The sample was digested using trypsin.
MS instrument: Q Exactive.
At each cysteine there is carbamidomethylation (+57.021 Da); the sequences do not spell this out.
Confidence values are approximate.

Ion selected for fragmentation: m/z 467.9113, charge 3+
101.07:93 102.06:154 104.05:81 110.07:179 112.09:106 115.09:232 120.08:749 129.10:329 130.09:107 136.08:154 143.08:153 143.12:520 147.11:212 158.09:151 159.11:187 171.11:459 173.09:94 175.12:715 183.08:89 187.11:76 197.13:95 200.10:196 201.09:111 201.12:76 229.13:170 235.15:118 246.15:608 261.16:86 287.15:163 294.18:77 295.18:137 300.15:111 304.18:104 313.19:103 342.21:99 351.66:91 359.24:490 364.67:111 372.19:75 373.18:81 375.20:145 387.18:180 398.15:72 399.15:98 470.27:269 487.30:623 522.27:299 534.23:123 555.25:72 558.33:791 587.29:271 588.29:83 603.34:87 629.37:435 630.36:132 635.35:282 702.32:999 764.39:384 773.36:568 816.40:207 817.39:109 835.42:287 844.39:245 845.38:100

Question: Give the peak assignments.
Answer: 101.07 immonium Q | 112.09 immonium R-17 | 115.09 internal AA-28 | 120.08 immonium F | 143.08 internal AA | 158.09 y1-17 | 175.12 y1 | 200.10 internal AQ | 229.13 y2-17 | 246.15 y2 | 287.15 b2-17 | 304.18 b2 | 313.19 internal AQL | 342.21 y3-17 | 351.66 b6^2+ | 359.24 y3 | 387.18 b7^2+ | 399.15 internal APDD | 470.27 y4-17 | 487.30 y4 | 558.33 y5 | 587.29 b5 | 629.37 y6 | 702.32 b6 | 773.36 b7 | 816.40 a8 | 844.39 b8

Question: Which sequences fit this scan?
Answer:
#1 FRAPDDAAAQLAR - 99%
Likely interfering peptide: VAELFEAR [z=2] - 171.11 b2 | 300.15 b3 | 522.27 y4 | 635.35 y5 | 764.39 y6